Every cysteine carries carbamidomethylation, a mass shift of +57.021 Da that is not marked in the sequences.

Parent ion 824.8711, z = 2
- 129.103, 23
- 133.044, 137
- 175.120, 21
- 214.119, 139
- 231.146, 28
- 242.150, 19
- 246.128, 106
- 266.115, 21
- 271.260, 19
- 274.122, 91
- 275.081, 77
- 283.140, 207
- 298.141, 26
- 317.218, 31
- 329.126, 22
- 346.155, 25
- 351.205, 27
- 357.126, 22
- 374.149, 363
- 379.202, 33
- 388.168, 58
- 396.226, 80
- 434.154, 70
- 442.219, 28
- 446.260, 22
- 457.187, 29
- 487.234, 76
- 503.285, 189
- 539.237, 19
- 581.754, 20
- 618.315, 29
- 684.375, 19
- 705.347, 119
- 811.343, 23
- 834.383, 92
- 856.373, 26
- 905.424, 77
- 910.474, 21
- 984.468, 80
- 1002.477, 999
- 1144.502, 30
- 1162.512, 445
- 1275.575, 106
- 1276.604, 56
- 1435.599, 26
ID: VNCLCPAESDGEGLK (0.99)
Calculated monoisotopic mass: 1647.7233 Da
Precursor mass error: +2.7 ppm
Bond coverage: 11 of 14
Organism: Brucella abortus
Interpreted peaks:
129.103: y1-H2O
133.044: C(cam) immonium
214.119: b2
246.128: int. CL-CO
274.122: int. CL
275.081: int. NC
298.141: int. PAE
317.218: y3
329.126: int. CPA
346.155: a3
357.126: b3-NH3
374.149: b3
388.168: int. NCL
434.154: int. CLC
446.260: y4
487.234: b4
503.285: y5
581.754: y11 2+
618.315: y6
705.347: y7
834.383: y8
905.424: y9
984.468: y10-H2O
1002.477: y10
1144.502: y11-H2O
1162.512: y11
1275.575: y12
1435.599: y13

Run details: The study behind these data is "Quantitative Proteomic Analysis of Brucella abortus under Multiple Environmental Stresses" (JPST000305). The sample was obtained from Brucella abortus. Conditions of this sample: strain: 104-M; material: cells. Proteins were subjected to digestion with trypsin. Analysis was carried out on Q Exactive.